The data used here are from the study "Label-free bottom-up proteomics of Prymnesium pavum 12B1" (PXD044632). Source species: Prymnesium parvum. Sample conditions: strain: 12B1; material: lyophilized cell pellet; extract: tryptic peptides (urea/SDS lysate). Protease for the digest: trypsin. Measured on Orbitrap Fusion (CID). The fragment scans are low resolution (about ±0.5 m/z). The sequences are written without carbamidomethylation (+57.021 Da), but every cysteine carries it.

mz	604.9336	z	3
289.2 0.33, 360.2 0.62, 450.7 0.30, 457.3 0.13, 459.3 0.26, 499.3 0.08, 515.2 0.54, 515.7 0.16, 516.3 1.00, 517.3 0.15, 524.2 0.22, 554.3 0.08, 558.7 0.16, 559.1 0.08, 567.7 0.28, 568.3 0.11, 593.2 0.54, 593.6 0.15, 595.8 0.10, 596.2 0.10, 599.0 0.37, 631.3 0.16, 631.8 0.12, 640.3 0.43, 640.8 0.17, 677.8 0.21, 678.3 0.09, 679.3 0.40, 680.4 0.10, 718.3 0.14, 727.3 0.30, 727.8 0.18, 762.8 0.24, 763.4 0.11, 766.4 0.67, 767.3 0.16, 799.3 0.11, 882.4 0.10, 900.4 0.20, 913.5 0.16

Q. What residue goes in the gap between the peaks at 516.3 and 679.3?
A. Peak-to-peak difference 163.0; matches tyrosine (Y), residue mass 163.1.

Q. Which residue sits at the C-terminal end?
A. Arginine, R.

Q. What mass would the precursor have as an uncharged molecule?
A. Multiplying (m/z − 1.00728) by 3 gives a neutral mass of 1811.779 Da.

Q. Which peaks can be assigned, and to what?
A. 289.2 -> y2+ +NR; 360.2 -> y3+ +A; 459.3 -> y4+ +V; 516.3 -> y5+ +G; 679.3 -> y6+ +Y; 766.4 -> y7+ +S; 913.5 -> y8+ +F; 457.3 -> y8++; 554.3 -> b5+; 799.3 -> b7+ +MN; 900.4 -> b8+ +T; 450.7 -> b8++; 524.2 -> b9++ +F; 567.7 -> b10++ +S; 677.8 -> b12++ +YG; 727.3 -> b13++ +V; 762.8 -> b14++ +A; 882.4 -> b8-H2O+; 515.2 -> b9-H2O++; 558.7 -> b10-H2O++; 640.3 -> b11-H2O++; 718.3 -> b13-H2O++; 599.0 -> parent-H2O+++; 517.3 -> y5+ isotope; 680.4 -> y6+ isotope; 767.3 -> y7+ isotope

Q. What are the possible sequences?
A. HETADMNTFSYGVANR
Posterior probability: 0.99

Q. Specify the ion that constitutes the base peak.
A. m/z 516.3: y5+, the last 5 residues (GVANR), charge 1+.